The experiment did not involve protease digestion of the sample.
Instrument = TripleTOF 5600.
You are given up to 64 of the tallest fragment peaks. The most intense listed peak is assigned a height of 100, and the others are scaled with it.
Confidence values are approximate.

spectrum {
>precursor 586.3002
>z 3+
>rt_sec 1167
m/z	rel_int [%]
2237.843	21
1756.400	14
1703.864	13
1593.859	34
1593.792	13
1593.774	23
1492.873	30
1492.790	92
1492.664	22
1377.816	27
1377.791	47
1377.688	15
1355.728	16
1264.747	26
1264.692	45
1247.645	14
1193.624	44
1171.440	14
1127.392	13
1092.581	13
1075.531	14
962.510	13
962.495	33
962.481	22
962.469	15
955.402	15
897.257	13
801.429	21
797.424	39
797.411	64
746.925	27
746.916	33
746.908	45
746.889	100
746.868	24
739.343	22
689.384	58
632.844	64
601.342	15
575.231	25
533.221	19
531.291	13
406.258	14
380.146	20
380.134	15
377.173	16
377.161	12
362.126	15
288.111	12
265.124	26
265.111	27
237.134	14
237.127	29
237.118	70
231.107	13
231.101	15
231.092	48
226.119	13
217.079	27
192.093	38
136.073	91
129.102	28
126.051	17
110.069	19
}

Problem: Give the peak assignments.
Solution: {"531.29": "y5", "1092.58": "y9", "1193.62": "y10", "1264.69": "y11", "632.84": "y11(2+)", "1377.79": "y12", "689.38": "y12(2+)", "1492.79": "y13", "746.89": "y13(2+)", "1593.79": "y14", "797.41": "y14(2+)", "265.12": "b2", "380.15": "b3", "962.47": "y8-NH3", "1075.53": "y9-NH3", "1247.65": "y11-NH3", "362.13": "b3-H2O", "237.13": "a2", "217.08": "TD internal", "136.07": "imm. Y"}

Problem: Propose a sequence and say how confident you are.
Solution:
#1 YTDLATIYERAGRVE	0.99

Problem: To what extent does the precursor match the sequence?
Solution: The error is -0.2 ppm relative to the theoretical m/z of 586.3003.

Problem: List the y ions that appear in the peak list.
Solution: y5, y9, y10, y11, y12, y13 and y14.